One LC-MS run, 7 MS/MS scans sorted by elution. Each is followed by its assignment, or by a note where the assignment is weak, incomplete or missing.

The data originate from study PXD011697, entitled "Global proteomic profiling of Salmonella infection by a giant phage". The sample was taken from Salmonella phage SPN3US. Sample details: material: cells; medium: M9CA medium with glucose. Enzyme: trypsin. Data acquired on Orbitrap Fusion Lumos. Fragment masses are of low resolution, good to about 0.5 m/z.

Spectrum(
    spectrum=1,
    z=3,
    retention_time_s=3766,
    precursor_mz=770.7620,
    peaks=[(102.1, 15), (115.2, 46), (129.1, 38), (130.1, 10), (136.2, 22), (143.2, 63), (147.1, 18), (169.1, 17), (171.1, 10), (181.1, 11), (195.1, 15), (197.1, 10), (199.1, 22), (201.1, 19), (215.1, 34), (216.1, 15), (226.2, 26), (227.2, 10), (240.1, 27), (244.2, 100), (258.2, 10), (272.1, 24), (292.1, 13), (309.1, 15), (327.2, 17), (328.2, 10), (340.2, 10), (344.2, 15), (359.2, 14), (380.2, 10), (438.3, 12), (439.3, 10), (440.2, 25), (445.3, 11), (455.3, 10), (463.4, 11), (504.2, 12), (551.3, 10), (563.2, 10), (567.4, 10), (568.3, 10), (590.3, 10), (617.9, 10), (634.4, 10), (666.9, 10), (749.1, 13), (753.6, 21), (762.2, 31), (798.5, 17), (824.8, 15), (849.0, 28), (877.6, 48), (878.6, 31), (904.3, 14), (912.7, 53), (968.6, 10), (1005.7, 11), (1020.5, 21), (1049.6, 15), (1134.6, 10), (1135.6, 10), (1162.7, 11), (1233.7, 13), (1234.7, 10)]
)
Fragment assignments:
ion	m/z
y1	147.1
y4	440.2
y5	568.3
y8	877.6
y9	1005.7
y10	1134.6
y11	1233.7
y12²⁺	666.9
y16²⁺	912.7
y18²⁺	1020.5
b2	143.2
b3	272.1
b4	359.2
y1-H2O	129.1
y2-H2O	226.2
a2	115.2
y2 or a3	244.2
imm. Y	136.2
y8+i	878.6
y11+i	1234.7
Call: AAESQQTYVVVEKPVIQPVPK, probability 0.99
Modified residues: none
Calculated mass: 2309.2631 Da
Matched intensity: 49%
Stretches of unproven order: Q6-V9, P14-I16, P18-P20

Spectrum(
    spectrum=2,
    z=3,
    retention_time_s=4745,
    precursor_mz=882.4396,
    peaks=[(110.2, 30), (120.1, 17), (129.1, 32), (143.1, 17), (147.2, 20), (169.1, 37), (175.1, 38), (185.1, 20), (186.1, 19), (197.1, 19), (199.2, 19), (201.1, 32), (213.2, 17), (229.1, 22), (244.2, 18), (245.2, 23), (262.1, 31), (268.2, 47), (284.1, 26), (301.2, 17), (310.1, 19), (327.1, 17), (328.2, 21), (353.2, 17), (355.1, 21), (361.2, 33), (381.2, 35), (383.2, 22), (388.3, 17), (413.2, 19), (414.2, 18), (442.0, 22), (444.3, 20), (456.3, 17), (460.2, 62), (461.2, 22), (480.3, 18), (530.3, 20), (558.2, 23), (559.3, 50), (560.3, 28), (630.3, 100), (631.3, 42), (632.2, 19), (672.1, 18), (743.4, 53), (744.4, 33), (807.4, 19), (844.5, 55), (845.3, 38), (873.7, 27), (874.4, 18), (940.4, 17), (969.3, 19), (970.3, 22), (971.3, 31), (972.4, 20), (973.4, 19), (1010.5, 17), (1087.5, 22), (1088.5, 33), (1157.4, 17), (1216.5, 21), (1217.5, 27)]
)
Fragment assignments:
ion	m/z
y1	175.1
y2	262.1
y3	361.2
y4	460.2
y5	559.3
y6	630.3
y7	743.4
y8	844.5
y10	1087.5
y11	1216.5
b2	143.1
b4	328.2
b6	558.2
b7	672.1
b4-H2O	310.1
b10-H2O	940.4
y4+i	461.2
y6+i	631.3
y7+i	744.4
y8+i	845.3
Call: AAGQMVNQGTPMSGVEDQTIAVVVSR, probability 0.99
Modified residues: none
Calculated mass: 2644.2949 Da
Matched intensity: 42%
Stretches of unproven order: G3-Q4, M5-V6, Q8-V15, D17-Q18

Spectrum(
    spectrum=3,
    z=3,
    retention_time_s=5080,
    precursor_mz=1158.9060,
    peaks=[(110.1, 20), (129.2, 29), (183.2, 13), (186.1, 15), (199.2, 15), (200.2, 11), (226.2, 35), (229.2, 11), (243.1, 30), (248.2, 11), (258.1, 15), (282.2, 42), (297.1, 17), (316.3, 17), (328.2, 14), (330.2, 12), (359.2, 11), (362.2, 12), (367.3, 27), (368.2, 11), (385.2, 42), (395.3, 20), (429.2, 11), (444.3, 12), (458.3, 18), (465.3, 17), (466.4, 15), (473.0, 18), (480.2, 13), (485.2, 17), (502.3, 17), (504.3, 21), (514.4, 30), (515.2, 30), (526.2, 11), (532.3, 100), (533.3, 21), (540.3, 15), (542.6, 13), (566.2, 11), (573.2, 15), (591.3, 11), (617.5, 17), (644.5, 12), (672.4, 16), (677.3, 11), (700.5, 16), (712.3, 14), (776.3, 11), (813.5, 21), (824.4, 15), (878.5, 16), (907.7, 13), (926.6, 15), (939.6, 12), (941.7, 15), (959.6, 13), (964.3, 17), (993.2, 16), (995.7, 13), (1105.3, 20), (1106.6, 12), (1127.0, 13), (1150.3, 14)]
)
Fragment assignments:
ion	m/z
y10²⁺	617.5
y17²⁺	993.2
b4	385.2
b5	532.3
b7	700.5
b8	813.5
b9	926.6
y3-H2O	328.2
b5-H2O	514.4
a3	229.2
y1-H2O or b3²⁺	129.2
imm. H	110.1
b5+i	533.3
Call: AANKFPAIIYGGSEAPIAIELDHDQVM[+15.9949]NM[+15.9949]QAK, probability 0.60 / anything else, probability 0.40

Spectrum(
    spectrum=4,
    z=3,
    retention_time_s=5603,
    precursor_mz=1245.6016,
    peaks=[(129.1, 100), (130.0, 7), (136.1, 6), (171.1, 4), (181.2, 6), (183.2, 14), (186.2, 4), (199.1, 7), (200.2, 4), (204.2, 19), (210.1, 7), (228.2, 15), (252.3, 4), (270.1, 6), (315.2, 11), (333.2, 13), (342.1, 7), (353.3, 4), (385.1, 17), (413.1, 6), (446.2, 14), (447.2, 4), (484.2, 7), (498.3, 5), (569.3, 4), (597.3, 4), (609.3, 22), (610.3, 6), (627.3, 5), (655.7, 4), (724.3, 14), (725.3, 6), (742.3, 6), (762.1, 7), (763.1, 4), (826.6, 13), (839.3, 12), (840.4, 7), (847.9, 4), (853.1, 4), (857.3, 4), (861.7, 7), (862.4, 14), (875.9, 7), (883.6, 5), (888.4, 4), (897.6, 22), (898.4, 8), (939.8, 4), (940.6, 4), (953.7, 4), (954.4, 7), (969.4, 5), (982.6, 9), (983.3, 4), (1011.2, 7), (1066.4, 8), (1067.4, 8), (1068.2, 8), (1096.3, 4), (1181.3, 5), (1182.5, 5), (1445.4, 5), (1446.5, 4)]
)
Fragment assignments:
ion	m/z
y2	204.2
y3	333.2
y4	446.2
y5	609.3
y6	724.3
y7	839.3
y9	1066.4
b2	228.2
b9	969.4
b19²⁺	1011.2
y1-H2O	129.1
y2-H2O	186.2
y3-H2O	315.2
b2-H2O	210.1
imm. Y	136.1
y4+i	447.2
y5+i	610.3
y7+i	840.4
Call: KVPTADLEDDRPSLPDEAALGVTYDNIDDYLEGK, probability 0.98
Modified residues: none
Calculated mass: 3733.7847 Da
Matched intensity: 47%
Stretches of unproven order: K1-V2, P3-D9, D10-A19, L20-D25, N26-I27, G33-K34

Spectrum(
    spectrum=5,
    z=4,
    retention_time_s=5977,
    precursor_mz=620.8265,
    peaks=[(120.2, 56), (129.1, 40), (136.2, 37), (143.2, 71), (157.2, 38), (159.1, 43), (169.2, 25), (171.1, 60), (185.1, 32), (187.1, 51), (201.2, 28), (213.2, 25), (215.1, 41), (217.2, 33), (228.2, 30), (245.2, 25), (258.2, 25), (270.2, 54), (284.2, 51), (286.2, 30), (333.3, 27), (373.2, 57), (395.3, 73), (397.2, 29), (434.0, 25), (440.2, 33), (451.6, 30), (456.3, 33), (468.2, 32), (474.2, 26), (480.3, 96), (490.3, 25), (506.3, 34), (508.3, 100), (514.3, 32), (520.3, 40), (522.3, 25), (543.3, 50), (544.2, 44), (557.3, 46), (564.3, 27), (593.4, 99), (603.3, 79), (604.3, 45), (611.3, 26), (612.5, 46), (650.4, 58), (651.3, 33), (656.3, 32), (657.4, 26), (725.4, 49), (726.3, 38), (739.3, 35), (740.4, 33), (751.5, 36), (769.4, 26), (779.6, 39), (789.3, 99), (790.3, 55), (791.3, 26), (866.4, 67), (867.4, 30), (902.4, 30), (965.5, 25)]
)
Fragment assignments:
ion	m/z
y2	284.2
y6	789.3
y7	902.4
y13²⁺	779.6
b2	171.1
b3	270.2
b4	456.3
b7	739.3
y1-H2O	129.1
a2	143.2
imm. F	120.2
imm. W	159.1
y6+i	790.3
Call: GIVWPDAIAPFQVAILPM[+15.9949]NM[+15.9949]HK, probability 0.99
Modified residues: oxidation on M18 and oxidation on M20
Calculated mass: 2479.2756 Da
Matched intensity: 25%
Stretches of unproven order: G1-I2, P5-A7, I8-A9, P10-I15, P17-M20, H21-K22

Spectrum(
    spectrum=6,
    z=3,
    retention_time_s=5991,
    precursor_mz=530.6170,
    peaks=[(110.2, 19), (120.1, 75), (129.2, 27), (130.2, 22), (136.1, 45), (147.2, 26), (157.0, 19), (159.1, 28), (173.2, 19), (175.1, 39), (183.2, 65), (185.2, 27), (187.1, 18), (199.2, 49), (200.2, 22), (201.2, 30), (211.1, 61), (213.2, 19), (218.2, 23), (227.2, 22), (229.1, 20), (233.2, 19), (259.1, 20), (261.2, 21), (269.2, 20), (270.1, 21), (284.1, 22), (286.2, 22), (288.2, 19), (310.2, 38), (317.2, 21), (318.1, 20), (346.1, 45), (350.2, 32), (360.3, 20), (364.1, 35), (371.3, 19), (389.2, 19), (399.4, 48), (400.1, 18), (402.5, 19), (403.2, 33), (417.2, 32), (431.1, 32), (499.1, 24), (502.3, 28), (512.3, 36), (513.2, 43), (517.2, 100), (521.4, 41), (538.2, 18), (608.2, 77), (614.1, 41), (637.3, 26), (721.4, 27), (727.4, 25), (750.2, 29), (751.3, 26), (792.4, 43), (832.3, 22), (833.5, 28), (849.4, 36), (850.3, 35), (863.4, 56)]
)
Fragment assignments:
ion	m/z
y1	147.2
y2	218.2
y3	317.2
y3²⁺	159.1
y5	521.4
y5²⁺	261.2
y6	608.2
y7	721.4
y8	792.4
y9	863.4
b3	403.2
b4	517.2
b5	614.1
b6	727.4
b7²⁺	400.1
b12²⁺	637.3
imm. F	120.1
Call: [+42.0106]-M[+15.9949]NVNPLAALSGFVAK, probability 0.99
Modified residues: acetylation on the N-terminus and oxidation on M1
Calculated mass: 1588.8283 Da
Matched intensity: 34%
Stretches of unproven order: M1-V3, G11-F12

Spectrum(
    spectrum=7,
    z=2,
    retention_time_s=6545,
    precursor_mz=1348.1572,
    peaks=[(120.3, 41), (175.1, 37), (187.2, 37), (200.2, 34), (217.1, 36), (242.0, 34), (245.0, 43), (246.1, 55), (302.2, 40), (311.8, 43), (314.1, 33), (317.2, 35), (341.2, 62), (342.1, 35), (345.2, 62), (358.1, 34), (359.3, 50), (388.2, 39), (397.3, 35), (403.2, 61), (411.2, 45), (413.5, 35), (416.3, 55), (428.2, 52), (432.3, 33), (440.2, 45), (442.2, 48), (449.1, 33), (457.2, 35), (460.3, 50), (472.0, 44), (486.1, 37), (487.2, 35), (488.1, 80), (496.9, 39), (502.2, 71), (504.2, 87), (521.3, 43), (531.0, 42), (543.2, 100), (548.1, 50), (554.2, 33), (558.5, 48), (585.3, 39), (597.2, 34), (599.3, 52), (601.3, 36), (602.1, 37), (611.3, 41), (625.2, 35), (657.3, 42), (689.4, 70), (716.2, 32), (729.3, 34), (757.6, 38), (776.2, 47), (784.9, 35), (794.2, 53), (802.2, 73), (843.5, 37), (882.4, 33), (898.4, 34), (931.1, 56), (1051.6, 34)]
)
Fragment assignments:
ion	m/z
y2	246.1
y3	359.3
y7	689.4
b7	716.2
y3-H2O	341.2
a2	187.2
Call: TIC[+57.0215]AGNVVTGEM[+15.9949]C[+57.0215]EELILSGADIVK, probability 0.90
Modified residues: carbamidomethylation on C3, oxidation on M12 and carbamidomethylation on C13
Calculated mass: 2694.2914 Da
Matched intensity: 11%
Stretches of unproven order: T1-V7, V8-L18, S19-D22, V24-K25